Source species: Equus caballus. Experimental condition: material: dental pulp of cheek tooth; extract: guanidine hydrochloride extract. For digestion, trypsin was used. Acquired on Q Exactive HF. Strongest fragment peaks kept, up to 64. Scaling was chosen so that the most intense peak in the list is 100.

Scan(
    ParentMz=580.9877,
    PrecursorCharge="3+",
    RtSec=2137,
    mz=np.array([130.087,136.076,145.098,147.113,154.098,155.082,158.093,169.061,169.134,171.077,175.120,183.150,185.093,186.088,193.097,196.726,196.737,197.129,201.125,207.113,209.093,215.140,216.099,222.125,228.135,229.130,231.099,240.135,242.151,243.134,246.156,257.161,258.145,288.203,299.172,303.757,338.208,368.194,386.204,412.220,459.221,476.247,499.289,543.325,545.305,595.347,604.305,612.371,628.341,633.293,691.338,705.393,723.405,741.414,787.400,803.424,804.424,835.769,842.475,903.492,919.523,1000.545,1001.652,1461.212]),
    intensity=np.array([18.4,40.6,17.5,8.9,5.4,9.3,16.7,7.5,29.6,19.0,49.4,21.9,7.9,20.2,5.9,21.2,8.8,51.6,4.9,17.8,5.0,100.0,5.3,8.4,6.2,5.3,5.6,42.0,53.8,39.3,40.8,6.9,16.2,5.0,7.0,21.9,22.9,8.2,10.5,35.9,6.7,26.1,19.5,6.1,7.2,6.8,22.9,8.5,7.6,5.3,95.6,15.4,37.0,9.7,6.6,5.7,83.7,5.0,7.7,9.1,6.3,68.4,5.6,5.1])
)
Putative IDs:
* EILEKQPVLSQTEAR [99%]
Mods: none
Calculated mass: 1739.9418 Da
Precursor mass error: -0.3 ppm
Matched intensity: 65%
Cleavages seen: 9 of 14
From protein: Proteasome subunit beta (PSMB4, F7DF55)
Measured neutral mass: 1739.941 Da
Assignments: 158.09 -> y1-NH3, 169.13 -> PV-CO internal, 175.12 -> y1, 197.13 -> PV internal, 201.13 -> LS internal, 215.14 -> a2, 216.10 -> SQ internal, 229.13 -> y2-NH3, 231.10 -> TE internal, 240.14 -> EK-H2O internal, 243.13 -> b2, 246.16 -> y2, 257.16 -> KQ internal, 258.15 -> EK internal, 338.21 -> b3-H2O, 368.19 -> EKQ-H2O internal, 386.20 -> EKQ internal, 459.22 -> y4-NH3, 476.25 -> y4, 499.29 -> LEKQ internal, 595.35 -> b5-H2O, 604.31 -> y5, 691.34 -> y6, 723.41 -> b6-H2O, 741.41 -> b6, 787.40 -> y7-NH3, 804.42 -> y7, 903.49 -> y8, 919.52 -> b8-H2O, 1000.55 -> y9